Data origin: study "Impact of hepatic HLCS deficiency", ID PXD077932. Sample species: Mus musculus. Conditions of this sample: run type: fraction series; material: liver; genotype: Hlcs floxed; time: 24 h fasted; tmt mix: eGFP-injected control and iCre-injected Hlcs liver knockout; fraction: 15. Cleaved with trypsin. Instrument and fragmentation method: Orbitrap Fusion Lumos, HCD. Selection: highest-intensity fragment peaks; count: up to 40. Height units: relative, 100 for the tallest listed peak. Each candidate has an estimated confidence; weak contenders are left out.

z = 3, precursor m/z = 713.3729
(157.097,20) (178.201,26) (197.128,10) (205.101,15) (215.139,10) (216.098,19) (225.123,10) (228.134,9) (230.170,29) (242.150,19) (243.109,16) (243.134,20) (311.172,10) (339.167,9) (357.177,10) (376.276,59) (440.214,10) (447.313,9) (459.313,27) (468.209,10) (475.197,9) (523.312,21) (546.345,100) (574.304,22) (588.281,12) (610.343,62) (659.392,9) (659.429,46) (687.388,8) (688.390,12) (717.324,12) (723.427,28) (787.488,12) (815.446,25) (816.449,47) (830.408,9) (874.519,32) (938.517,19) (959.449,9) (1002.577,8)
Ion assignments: 376.276 = y1+ | 523.312 = y2+ | 610.343 = y3+ | 723.427 = y4+ | 938.517 = y6+ | 475.197 = b4+ | 588.281 = b5+ | 717.324 = b6+ | 830.408 = b7+ | 959.449 = b8+ | 459.313 = y2-CH4SO+ | 546.345 = y3-CH4SO+ | 659.429 = y4-CH4SO+ | 787.488 = y5-CH4SO+ | 874.519 = y6-CH4SO+ | 1002.577 = y7-CH4SO+ | 205.101 = a2+ | 339.167 = internal NLE-H2O | 357.177 = internal NLE | 230.170 = intact tag
Candidates:
1. TMQNLEIELQSQLSM[Oxidation]K[TMT6plex] (prob. 99%)
PTMs: oxidation on M15 and a TMT 6/10/11-plex tag on K16
Calculated monoisotopic mass: 2137.0962 Da
Precursor mass error: +0.3 ppm
Explained intensity: 62%
Backbone bonds with an ion: 10 of 15
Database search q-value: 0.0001
Measured neutral mass: 2137.097 Da
Order not fixed by the main ion series: T1-N4, L9-Q10, S11-Q12